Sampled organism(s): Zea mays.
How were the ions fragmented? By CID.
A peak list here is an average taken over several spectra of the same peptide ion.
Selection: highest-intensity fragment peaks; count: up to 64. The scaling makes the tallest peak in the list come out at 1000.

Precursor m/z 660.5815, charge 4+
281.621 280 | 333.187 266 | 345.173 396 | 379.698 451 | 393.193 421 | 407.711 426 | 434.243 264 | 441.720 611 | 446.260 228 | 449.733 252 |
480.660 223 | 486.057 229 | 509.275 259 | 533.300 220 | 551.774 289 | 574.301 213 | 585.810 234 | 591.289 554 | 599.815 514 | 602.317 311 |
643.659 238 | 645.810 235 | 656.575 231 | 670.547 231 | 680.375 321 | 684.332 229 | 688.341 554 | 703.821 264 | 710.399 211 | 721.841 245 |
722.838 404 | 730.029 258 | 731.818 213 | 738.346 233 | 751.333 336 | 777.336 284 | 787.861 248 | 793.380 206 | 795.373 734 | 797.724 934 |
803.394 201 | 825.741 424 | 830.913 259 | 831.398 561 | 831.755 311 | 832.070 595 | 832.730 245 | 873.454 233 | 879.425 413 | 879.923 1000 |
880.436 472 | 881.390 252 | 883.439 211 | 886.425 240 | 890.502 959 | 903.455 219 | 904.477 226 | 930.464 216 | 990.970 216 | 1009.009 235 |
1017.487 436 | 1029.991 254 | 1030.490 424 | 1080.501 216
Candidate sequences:
- FTGERPPPPAFEDGNHPLFVTWK: almost certain, 99%
PTMs: none | Monoisotopic mass: 2638.2969 Da | Matched intensity: 40% | Residues whose order the peaks leave open: G3-R5, E12-D13, G14-H16, P17-L18
Peak labels:
281.621 280 n/a | 333.187 266 y2 | 345.173 396 n/a | 379.698 451 n/a | 393.193 421 b7 2+ | 407.711 426 n/a | 434.243 264 y3 | 441.720 611 b8 2+ | 446.260 228 n/a | 449.733 252 n/a |
480.660 223 n/a | 486.057 229 n/a | 509.275 259 n/a | 533.300 220 y4 | 551.774 289 n/a | 574.301 213 n/a | 585.810 234 n/a | 591.289 554 b5 | 599.815 514 y10 2+ | 602.317 311 n/a |
643.659 238 n/a | 645.810 235 n/a | 656.575 231 n/a | 670.547 231 n/a | 680.375 321 y5 | 684.332 229 n/a | 688.341 554 b6 | 703.821 264 n/a | 710.399 211 n/a | 721.841 245 y12 2+ |
722.838 404 n/a | 730.029 258 n/a | 731.818 213 n/a | 738.346 233 n/a | 751.333 336 n/a | 777.336 284 n/a | 787.861 248 n/a | 793.380 206 n/a | 795.373 734 y13 2+ | 797.724 934 y21 3+ |
803.394 201 n/a | 825.741 424 n/a | 830.913 259 y14 2+ | 831.398 561 y22 3+ | 831.755 311 b22 3+ | 832.070 595 n/a | 832.730 245 n/a | 873.454 233 y7-NH3 | 879.425 413 y15 2+ | 879.923 1000 n/a |
880.436 472 p 3+ | 881.390 252 n/a | 883.439 211 n/a | 886.425 240 n/a | 890.502 959 y7 | 903.455 219 n/a | 904.477 226 n/a | 930.464 216 n/a | 990.970 216 n/a | 1009.009 235 n/a |
1017.487 436 n/a | 1029.991 254 n/a | 1030.490 424 n/a | 1080.501 216 n/a